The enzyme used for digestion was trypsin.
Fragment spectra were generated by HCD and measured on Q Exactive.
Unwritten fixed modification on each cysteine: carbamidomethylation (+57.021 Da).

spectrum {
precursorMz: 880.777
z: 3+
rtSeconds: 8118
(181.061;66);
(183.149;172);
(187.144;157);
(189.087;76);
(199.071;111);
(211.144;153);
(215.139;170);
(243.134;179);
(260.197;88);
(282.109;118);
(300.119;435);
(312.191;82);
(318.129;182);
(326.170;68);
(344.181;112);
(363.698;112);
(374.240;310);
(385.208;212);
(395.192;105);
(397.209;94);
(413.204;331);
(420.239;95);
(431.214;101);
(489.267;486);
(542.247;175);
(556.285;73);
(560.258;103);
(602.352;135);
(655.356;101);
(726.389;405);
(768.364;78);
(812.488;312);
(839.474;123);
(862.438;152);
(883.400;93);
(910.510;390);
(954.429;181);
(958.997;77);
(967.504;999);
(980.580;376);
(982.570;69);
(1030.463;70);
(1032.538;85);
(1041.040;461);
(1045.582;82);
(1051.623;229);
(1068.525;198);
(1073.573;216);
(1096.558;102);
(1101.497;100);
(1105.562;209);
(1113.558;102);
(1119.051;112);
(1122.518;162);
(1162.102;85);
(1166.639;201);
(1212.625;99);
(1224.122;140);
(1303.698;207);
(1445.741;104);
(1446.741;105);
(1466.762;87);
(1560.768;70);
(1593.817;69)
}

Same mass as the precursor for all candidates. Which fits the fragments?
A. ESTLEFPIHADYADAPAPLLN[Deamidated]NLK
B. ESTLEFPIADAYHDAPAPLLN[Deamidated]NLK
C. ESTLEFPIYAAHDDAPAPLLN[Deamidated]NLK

Candidate B: ESTLEFPIADAYHDAPAPLLN[Deamidated]NLK.

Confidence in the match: 0.95
Fragment matches: 967.504 is y18 2+ | 489.267 is y4 | 1041.040 is y19 2+ | 300.119 is b3-H2O | 980.580 is y9 | 413.204 is b4-H2O | 812.488 is y7 | 374.240 is y3 | 1051.623 is y10 | 1105.562 is y20 2+ | 1303.698 is y12 | 1166.639 is y11 | 318.129 is b3 | 243.134 is int LE | 542.247 is b5-H2O | 183.149 is int PI-CO | 215.139 is int TL | 187.144 is int TL-CO | 211.144 is int PI | 862.438 is y16 2+ | 602.352 is y5 | 344.181 is int TLE | 199.071 is b2-H2O | 560.258 is b5 | 1096.558 is y20-H2O 2+ | 431.214 is b4 | 1212.625 is y22 2+ | 397.209 is int PIAD | 260.197 is y2 | 1466.762 is y13 | 1162.102 is y21 2+ | 958.997 is y18-NH3 2+ | 189.087 is a2 | 326.170 is int TLE-H2O